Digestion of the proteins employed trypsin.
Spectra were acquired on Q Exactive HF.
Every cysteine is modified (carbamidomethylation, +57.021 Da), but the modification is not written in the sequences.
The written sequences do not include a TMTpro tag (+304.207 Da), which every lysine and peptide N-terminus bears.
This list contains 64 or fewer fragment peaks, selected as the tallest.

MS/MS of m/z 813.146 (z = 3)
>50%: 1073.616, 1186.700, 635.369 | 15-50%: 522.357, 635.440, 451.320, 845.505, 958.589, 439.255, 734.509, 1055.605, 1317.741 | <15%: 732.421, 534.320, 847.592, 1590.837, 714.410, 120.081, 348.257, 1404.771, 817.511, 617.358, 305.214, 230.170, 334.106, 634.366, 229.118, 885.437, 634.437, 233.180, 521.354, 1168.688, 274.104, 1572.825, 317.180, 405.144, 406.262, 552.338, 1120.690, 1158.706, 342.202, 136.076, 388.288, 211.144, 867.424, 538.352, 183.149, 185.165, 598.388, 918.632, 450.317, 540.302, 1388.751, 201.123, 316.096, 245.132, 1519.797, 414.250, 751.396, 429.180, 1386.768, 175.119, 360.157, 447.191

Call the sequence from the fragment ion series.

Taking the precursor at m/z 813.146 with its charge of 3+, we get a neutral mass of 2436.416 Da.

From a start of water plus a proton (19.018), the y ions read from the C-terminal end:
y1 451.320: +432.302 = K(+304.21)
y2 522.357: +71.037 = A
y3 635.440: +113.083 = L/I
y4 734.509: +99.069 = V
y5 847.592: +113.083 = L/I
y6 918.632: +71.040 = A
y8 1120.690: +202.058 = a gap that could be A + M, or D + S
From the last y ion up to MH+: 1316.73 = a stretch that the mass alone does not identify

b series (read from the N-terminus; start 1.007, a proton):
b1 406.262: +405.255 = T with the terminal +304.21
b2 534.320: +128.058 = Q
b3 635.369: +101.049 = T
b4 732.421: +97.052 = P
b5 845.505: +113.084 = L/I
b6 958.589: +113.084 = L/I
b7 1073.616: +115.027 = D
b8 1186.700: +113.084 = L/I
b9 1317.741: +131.041 = M
b10 1404.771: +87.030 = S
b11 1519.797: +115.026 = D
b12 1590.837: +71.040 = A

Calculated mass 2436.416 Da; matched peptide TQTPLLDLMSDALVLAK. The mass differences alone cannot distinguish L from I.

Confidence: secure, 99%
Peak assignments: 183.149: int. PL-28 | 201.123: int. LD-28 | 211.144: int. PL | 229.118: int. LD | 245.132: int. LM | 274.104: int. SDA | 305.214: intact tag | 316.096: int. MSD-18 | 334.106: int. MSD | 342.202: int. LLD | 360.157: int. DLM | 405.144: int. MSDA | 406.262: b1 | 439.255: int. PLLD | 447.191: int. DLMS | 451.320: y1 | 522.357: y2 | 534.320: b2 | 552.338: y8-17^2 | 617.358: b3-18 | 635.369: b3 | 635.440: y3 | 714.410: b4-18 | 732.421: b4 | 734.509: y4 | 817.511: a5 | 845.505: b5 | 847.592: y5 | 918.632: y6 | 958.589: b6 | 1055.605: b7-18 | 1073.616: b7 | 1120.690: y8 | 1158.706: a8 | 1168.688: b8-18 | 1186.700: b8 | 1317.741: b9 | 1386.768: b10-18 | 1404.771: b10 | 1519.797: b11 | 1572.825: b12-18 | 1590.837: b12